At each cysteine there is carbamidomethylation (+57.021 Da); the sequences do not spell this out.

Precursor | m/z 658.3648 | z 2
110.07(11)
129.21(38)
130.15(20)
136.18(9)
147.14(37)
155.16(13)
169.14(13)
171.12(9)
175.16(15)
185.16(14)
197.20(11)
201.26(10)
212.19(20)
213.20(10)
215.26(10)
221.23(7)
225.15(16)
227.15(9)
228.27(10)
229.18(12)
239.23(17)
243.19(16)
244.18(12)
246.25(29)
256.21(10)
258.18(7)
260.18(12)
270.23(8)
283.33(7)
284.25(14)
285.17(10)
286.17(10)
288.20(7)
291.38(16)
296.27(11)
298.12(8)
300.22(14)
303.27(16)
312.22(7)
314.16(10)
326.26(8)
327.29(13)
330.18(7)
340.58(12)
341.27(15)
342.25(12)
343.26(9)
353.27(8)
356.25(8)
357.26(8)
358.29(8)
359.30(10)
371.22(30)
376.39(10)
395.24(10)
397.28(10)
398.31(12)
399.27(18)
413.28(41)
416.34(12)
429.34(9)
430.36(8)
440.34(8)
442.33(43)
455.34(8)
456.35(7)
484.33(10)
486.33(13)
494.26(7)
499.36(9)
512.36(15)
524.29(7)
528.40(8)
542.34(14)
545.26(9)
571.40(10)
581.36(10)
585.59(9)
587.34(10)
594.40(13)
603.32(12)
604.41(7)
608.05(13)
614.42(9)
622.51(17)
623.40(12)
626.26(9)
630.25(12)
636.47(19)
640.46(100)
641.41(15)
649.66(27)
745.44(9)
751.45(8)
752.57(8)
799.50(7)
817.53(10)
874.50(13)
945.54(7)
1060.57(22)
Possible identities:
1. [Delta:H(2)C(2)]-TKDQFVEPVVK (85%)
2. none of these (15%)
Mods: an acetaldehyde adduct on the N-terminus; Calculated monoisotopic mass: 1314.7184 Da; Bonds covered: 7 of 10; Neutral mass: 1314.715 Da; Order not fixed by the main ion series: T1-K2, F5-V6, P8-V9
Annotated peaks:
ion	m/z
y1	147.14
y2	246.25
y4	442.33
y5	571.40
y7	817.53
y8	945.54
y9	1060.57
b2	256.21
b3	371.22
b4	499.36
b6	745.44
b7	874.50
y1-H2O	129.21
y2-NH3	229.18
y3-H2O	327.29
y7-H2O	799.50
b2-NH3	239.23
b3-H2O	353.27
a2 or y2-H2O	228.27
precursor-H2O²⁺	649.66

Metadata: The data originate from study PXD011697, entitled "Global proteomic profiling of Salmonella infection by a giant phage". Sample details: organism: Salmonella enterica serovar Typhimurium; material: cells; medium: M9CA medium with glucose. Protease for the digest: trypsin. The instrument was Orbitrap Fusion Lumos. Low-resolution MS/MS; allow 0.5 m/z on fragment masses.